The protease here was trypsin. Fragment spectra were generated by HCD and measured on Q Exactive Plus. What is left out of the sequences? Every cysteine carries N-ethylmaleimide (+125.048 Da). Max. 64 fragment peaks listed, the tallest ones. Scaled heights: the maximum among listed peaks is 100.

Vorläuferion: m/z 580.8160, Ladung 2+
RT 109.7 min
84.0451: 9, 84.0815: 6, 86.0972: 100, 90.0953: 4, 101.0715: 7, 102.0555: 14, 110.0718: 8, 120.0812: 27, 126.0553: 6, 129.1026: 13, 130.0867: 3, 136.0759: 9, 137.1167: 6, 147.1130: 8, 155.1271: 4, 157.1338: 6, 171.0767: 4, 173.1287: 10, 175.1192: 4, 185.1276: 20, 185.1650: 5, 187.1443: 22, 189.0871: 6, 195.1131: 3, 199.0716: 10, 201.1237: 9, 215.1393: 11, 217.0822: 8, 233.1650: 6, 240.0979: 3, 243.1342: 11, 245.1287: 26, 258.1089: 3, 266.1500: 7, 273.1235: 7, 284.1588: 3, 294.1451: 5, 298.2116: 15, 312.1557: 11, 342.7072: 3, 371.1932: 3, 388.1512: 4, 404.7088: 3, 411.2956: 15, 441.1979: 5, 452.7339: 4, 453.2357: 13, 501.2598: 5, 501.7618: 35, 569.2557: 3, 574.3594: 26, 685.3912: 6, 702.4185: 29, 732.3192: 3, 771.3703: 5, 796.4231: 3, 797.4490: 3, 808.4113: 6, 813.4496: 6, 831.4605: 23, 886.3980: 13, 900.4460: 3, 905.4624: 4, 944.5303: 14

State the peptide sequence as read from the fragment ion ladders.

The precursor ion at m/z 580.8160 carries charge 2+, so its neutral mass is 1159.617 Da.

Series: y; read from: C-terminus; start: water plus a proton (19.018):
y1 185.1276: +166.1098 = R(+10.01)
y2 298.2116: +113.0840 = L/I
y3 411.2956: +113.0840 = L/I
y4 574.3594: +163.0638 = Y
y5 702.4185: +128.0591 = Q
y6 831.4605: +129.0420 = E
Difference between MH+ and the last y ion: 329.16 = a gap (residues unknown)

So far the sequence reads <329.16>EQYLLR[Label:13C(6)15N(4)], with masses in place of the unread parts. I and L are not distinguished.

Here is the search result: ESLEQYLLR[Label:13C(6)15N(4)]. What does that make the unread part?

329.16 = ESL (calculated 329.159)
Calculated mass 1159.611 Da; observed 1159.617 Da.

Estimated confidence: 99%
Fragment annotation: 84.0451 is Imm-E-H2O, 86.0972 is Imm-L/I, 101.0715 is Imm-Q, 102.0555 is a_1, 136.0759 is Imm-Y, 173.1287 is int(SL-CO), 185.1276 is y_1, 189.0871 is a_2, 199.0716 is b_2-H2O, 201.1237 is int(SL), 215.1393 is int(LE-CO), 217.0822 is b_2, 240.0979 is int(EQ-H2O), 243.1342 is int(LE), 258.1089 is int(EQ), 298.2116 is y_2, 312.1557 is b_3-H2O, 371.1932 is int(LEQ), 411.2956 is y_3, 441.1979 is b_4-H2O, 569.2557 is b_5-H2O, 574.3594 is y_4, 685.3912 is y_5-NH3, 702.4185 is y_5, 732.3192 is b_6-H2O, 813.4496 is y_6-H2O, 831.4605 is y_6